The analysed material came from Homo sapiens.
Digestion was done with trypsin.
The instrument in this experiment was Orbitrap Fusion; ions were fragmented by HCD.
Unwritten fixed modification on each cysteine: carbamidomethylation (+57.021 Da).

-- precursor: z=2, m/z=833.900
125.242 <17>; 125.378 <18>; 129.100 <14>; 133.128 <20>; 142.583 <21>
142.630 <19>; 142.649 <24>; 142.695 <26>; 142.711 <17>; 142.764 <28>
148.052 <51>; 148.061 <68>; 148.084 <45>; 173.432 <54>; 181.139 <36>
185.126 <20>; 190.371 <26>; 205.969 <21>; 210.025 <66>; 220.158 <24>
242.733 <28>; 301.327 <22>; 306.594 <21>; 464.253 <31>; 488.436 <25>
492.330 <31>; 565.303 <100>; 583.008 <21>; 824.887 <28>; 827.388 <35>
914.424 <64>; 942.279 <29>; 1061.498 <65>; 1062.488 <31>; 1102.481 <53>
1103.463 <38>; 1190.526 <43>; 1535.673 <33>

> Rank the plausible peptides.
K[Label:2H(4)]SEQEFSFDTPADR[Label:13C(6)] - 99%

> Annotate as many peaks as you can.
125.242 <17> unassigned; 125.378 <18> unassigned; 129.100 <14> unassigned; 133.128 <20> unassigned; 142.583 <21> unassigned
142.630 <19> unassigned; 142.649 <24> unassigned; 142.695 <26> unassigned; 142.711 <17> unassigned; 142.764 <28> unassigned
148.052 <51> unassigned; 148.061 <68> unassigned; 148.084 <45> unassigned; 173.432 <54> unassigned; 181.139 <36> y1
185.126 <20> unassigned; 190.371 <26> unassigned; 205.969 <21> unassigned; 210.025 <66> unassigned; 220.158 <24> b2
242.733 <28> unassigned; 301.327 <22> unassigned; 306.594 <21> unassigned; 464.253 <31> y4; 488.436 <25> unassigned
492.330 <31> unassigned; 565.303 <100> y5; 583.008 <21> unassigned; 824.887 <28> precursor-H2O^2; 827.388 <35> y7
914.424 <64> y8; 942.279 <29> unassigned; 1061.498 <65> y9; 1062.488 <31> unassigned; 1102.481 <53> b9
1103.463 <38> unassigned; 1190.526 <43> y10; 1535.673 <33> unassigned

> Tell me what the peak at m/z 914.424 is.
It is y8 at m/z 914.424: the last 8 residues (SFDTPADR), charge 1+.